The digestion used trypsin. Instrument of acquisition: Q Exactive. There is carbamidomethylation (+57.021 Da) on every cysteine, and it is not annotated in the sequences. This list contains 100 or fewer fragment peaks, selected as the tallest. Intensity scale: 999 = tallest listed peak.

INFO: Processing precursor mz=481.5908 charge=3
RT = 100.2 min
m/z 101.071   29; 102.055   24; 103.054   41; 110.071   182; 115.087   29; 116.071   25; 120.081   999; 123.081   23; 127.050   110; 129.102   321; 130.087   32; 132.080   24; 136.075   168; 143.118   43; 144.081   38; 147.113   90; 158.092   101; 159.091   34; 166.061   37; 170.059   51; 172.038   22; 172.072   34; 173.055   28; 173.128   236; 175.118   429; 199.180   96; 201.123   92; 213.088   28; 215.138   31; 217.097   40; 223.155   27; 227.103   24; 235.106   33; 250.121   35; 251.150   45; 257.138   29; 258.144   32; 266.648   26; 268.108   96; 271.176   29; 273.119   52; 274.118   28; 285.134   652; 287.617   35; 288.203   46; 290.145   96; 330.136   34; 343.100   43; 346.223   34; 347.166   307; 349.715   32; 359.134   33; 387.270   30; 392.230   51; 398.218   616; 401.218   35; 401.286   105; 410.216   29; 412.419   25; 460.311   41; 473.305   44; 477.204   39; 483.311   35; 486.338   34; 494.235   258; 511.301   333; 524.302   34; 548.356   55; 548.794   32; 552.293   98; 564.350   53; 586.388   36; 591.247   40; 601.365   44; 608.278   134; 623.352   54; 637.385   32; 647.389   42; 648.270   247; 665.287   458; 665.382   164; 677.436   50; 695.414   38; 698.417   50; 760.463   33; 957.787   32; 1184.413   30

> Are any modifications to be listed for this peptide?
No, none to report.

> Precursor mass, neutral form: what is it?
Multiplying (m/z − 1.00728) by 3 gives a neutral mass of 1441.751 Da.

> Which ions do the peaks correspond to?
y1 at 175.118 | y2 at 290.145 | y3 at 347.166 | y4 at 494.235 | y5 at 608.278 | b2 at 285.134 | b3 at 398.218 | b4 at 511.301 | b6 at 665.382 | b10^2 at 548.794 | y1-NH3 at 158.092 | y2-NH3 at 273.119 | y3-NH3 at 330.136 | y4-NH3 at 477.204 | y5-NH3 at 591.247 | y6-NH3 at 648.270 | a2 at 257.138 | a6 at 637.385 | internal GN at 172.072 | internal GD at 173.055 | internal HI-CO at 223.155 | internal HI at 251.150 | Imm-H at 110.071 | Imm-F at 120.081

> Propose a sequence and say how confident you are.
- FHILPGIGNFGDR | 99%

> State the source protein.
Uridine kinase (MEDL_8648, A0A8S3Q9B0), residues 522 to 534.

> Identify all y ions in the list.
y1, y2, y3, y4 and y5.